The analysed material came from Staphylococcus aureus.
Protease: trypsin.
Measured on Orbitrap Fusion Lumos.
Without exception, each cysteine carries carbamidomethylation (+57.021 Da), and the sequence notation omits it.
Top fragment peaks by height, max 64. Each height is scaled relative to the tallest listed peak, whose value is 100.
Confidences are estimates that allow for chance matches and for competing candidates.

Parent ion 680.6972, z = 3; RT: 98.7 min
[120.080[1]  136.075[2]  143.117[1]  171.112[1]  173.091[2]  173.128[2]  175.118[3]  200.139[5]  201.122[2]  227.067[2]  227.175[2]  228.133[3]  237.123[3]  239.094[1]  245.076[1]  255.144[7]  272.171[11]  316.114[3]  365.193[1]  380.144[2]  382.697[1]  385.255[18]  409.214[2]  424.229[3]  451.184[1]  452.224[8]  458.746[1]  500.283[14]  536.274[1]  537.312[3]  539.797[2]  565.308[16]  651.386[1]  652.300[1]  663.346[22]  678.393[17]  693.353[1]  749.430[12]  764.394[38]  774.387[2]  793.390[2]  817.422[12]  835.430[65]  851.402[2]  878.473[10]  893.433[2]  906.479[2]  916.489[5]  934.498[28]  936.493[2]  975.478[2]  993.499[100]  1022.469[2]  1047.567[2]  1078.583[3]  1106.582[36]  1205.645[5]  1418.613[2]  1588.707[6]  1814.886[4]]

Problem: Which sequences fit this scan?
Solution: SLNHILAEDIVATYDIPR [99%]

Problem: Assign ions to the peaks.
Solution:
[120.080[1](?)  136.075[2](imm(Y))  143.117[1](VA-CO internal)  171.112[1](VA internal)  173.091[2](AT internal)  173.128[2](a2)  175.118[3](y1)  200.139[5](LN-CO internal)  201.122[2](b2)  227.067[2](ED-H2O internal)  227.175[2](IL internal)  228.133[3](LN internal)  237.123[3](?)  239.094[1](?)  245.076[1](ED internal)  255.144[7](y2-NH3)  272.171[11](y2)  316.114[3](AED internal)  365.193[1](LNH internal)  380.144[2](TYD internal)  382.697[1](y6^2)  385.255[18](y3)  409.214[2](y7-H2O^2)  424.229[3](a4)  451.184[1](ATYD internal)  452.224[8](b4)  458.746[1](y8-H2O^2)  500.283[14](y4)  536.274[1](?)  537.312[3](a5)  539.797[2](?)  565.308[16](b5)  651.386[1](?)  652.300[1](?)  663.346[22](y5)  678.393[17](b6)  693.353[1](?)  749.430[12](b7)  764.394[38](y6)  774.387[2](?)  793.390[2](?)  817.422[12](y7-H2O)  835.430[65](y7)  851.402[2](?)  878.473[10](b8)  893.433[2](?)  906.479[2](?)  916.489[5](y8-H2O)  934.498[28](y8)  936.493[2](?)  975.478[2](?)  993.499[100](b9)  1022.469[2](?)  1047.567[2](?)  1078.583[3](a10)  1106.582[36](b10)  1205.645[5](b11)  1418.613[2](?)  1588.707[6](?)  1814.886[4](?)]

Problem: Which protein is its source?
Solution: Molybdopterin molybdenumtransferase (moeA, P65407), residues 35 to 52.

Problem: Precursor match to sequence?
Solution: Error +0.5 ppm vs. calculated m/z 680.6969.

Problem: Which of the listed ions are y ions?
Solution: y1, y2, y3, y4, y5, y6, y7 and y8.

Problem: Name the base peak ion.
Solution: The ion observed at m/z 993.499 is b9. It represents the first 9 residues (SLNHILAED), charge 1+.